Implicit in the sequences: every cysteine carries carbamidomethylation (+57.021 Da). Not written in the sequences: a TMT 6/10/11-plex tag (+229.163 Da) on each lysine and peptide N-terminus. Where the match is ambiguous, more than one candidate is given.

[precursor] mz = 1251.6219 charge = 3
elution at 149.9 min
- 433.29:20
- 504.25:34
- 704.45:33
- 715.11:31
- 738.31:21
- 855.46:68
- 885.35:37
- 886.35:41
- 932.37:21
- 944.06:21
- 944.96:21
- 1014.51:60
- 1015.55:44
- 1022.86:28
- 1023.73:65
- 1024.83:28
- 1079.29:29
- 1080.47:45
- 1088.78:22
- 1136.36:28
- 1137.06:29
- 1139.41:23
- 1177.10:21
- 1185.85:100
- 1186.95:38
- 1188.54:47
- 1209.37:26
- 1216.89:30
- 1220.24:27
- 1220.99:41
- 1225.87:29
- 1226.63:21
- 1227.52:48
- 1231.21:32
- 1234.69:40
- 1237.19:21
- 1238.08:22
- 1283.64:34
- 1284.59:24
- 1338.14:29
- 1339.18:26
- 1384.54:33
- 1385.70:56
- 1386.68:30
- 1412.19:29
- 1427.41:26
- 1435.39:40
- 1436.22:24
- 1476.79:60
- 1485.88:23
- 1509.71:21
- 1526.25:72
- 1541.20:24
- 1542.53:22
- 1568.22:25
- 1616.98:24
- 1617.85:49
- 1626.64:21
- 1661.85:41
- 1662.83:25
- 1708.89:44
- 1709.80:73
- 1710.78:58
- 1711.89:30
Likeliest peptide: LEHEFPGCLDICGEGTPQVTGFFEVTVAGK
Posterior probability: 0.99
Molecular formula: C162[13C]8H260N38[15N]2O51S2
Monoisotopic mass: 3751.8632 Da
Precursor error: -5.1 ppm
Bonds covered: 11 of 29
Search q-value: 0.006
Protein's organism: Mus musculus
Measured neutral mass: 3751.844 Da
Assignments:
mz,ion
433.29,y2
504.25,y3
704.45,y5
738.31,b4
885.35,b5
932.37,y7
944.06,b14²⁺
1022.86,b16²⁺
1220.99,y21²⁺
1283.64,y10
1284.59,y10 isotope
1384.54,y11
1708.89,y14

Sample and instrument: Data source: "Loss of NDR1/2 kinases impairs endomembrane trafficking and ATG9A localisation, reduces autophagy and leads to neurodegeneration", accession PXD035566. The specimen is from Mus musculus. Digestion enzyme: trypsin. Acquisition: CID on Orbitrap Eclipse. The fragment scans are low resolution (about ±0.5 m/z).